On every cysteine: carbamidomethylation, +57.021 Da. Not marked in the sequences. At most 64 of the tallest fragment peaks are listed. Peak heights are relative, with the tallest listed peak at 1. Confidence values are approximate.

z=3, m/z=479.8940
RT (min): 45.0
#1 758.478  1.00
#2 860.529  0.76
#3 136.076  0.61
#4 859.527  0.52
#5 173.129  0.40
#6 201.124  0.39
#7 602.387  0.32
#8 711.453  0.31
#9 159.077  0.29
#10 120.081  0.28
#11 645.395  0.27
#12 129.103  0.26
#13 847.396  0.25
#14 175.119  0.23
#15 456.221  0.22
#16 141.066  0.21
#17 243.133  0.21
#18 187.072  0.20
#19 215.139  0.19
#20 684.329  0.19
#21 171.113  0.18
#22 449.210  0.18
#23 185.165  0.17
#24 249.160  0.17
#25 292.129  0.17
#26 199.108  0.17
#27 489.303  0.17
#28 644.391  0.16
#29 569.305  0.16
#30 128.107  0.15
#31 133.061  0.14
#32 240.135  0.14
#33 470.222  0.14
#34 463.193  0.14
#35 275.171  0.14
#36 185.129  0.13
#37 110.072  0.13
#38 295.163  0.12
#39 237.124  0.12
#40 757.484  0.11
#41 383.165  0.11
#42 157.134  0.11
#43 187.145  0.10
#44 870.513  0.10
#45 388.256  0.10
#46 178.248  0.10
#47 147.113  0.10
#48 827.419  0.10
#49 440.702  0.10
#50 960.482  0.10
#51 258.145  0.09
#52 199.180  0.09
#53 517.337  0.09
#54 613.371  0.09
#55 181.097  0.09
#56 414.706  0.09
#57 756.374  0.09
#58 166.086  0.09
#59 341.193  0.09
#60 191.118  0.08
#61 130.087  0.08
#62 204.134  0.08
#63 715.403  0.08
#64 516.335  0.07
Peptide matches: {"GEGAYLYDIDGHK": 0.99}
Modified residues: none; Chemical formula: C64H92N16O22; Calculated mass: 1436.6572 Da; Intensity explained: 22%; Bonds covered: 8 of 12; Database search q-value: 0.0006; Measured neutral mass: 1436.660 Da
Fragment annotation: 110.072 imm H, 129.103 y_1-H2O, 130.087 y_1-NH3, 136.076 imm Y, 147.113 y_1, 159.077 a_2, 187.072 b_2, 341.193 y_3, 456.221 y_4, 569.305 y_5, 684.329 y_6, 847.396 y_7, 960.482 y_8

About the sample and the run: Derived from Moorella thermoacetica ATCC 39073. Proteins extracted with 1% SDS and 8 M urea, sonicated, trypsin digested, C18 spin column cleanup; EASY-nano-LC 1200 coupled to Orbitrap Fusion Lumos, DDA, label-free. Sample conditions: strain: ATCC 39073. enzyme=trypsin. Precursors were fragmented using HCD; instrument: Orbitrap Fusion Lumos.